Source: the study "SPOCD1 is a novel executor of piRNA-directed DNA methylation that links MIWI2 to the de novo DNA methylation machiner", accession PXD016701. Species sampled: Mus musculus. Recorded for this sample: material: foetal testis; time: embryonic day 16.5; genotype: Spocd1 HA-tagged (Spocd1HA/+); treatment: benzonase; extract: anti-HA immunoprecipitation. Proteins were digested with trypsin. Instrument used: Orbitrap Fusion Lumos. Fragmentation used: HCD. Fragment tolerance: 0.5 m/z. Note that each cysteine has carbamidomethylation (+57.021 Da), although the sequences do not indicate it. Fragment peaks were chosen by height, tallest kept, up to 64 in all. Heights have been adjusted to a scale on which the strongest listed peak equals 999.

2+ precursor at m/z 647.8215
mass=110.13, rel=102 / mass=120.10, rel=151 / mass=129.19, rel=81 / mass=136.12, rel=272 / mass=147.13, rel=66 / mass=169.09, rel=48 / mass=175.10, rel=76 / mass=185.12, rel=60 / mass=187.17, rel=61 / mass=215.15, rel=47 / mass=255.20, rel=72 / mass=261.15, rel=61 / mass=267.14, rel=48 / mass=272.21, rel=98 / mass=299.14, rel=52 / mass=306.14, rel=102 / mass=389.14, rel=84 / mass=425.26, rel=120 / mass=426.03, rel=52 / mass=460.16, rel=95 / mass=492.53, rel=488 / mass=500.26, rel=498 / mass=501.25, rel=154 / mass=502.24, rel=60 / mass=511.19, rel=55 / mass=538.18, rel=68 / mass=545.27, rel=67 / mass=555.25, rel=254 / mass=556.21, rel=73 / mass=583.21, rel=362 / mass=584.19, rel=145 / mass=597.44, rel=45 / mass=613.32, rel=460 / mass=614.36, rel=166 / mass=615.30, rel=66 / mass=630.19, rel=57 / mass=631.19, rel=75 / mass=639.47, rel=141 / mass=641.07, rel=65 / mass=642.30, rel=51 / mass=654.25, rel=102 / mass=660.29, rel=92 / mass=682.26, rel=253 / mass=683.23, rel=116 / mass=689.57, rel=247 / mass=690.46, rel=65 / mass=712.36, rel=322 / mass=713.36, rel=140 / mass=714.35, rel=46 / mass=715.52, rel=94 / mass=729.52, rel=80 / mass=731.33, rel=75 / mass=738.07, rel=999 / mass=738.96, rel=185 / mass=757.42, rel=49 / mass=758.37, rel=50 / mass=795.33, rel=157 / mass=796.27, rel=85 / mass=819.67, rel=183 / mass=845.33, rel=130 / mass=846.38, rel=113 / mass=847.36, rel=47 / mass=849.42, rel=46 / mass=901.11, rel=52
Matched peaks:
175.10,y1
272.21,y2
500.26,y4
613.32,y5
712.36,y6
849.42,y7
425.26,y7^2
389.14,b3
583.21,b5
682.26,b6
795.33,b7
255.20,y2-NH3
555.25,a5
654.25,a6
110.13,imm. H
136.12,imm. Y
501.25,y4 isotope
584.19,b5 isotope
614.36,y5 isotope
683.23,b6 isotope
713.36,y6 isotope
796.27,b7 isotope
Leading candidate: [Gln->pyro-Glu]-QYNGHVLPMPR
Confidence in the match: confident
Mods: cyclisation to pyroglutamate on the N-terminus
Mass error: -0.3 ppm
Backbone bonds with an ion: 7 of 10
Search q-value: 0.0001
Organism: Mus musculus
Measured neutral mass: 1293.628 Da